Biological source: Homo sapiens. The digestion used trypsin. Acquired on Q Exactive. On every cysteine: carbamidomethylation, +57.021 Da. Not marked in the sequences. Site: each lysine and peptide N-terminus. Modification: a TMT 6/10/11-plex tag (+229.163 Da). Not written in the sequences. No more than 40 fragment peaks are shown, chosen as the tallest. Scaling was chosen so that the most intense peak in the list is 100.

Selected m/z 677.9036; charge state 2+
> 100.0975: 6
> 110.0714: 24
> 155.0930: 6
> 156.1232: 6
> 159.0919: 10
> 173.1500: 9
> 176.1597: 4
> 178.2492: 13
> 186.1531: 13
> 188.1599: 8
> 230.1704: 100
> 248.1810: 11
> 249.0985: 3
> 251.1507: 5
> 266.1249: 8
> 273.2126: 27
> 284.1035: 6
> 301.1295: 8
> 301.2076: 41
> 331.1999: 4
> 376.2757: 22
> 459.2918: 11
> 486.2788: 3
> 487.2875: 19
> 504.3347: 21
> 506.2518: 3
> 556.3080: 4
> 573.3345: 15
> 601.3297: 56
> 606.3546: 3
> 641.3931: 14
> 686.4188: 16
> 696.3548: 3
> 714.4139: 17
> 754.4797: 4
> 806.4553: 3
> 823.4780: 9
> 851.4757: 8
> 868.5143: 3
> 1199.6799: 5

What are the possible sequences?
AWNLHQK, very strong

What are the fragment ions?
110.0714 → imm H
159.0919 → imm W
230.1704 → tag ion
251.1507 → int(LH)
266.1249 → int(HQ)
273.2126 → a1
301.1295 → int(WN)
301.2076 → b1
376.2757 → y1
459.2918 → a2
487.2875 → b2
504.3347 → y2
573.3345 → a3
601.3297 → b3
641.3931 → y3
686.4188 → a4
714.4139 → b4
754.4797 → y4
823.4780 → a5
851.4757 → b5
868.5143 → y5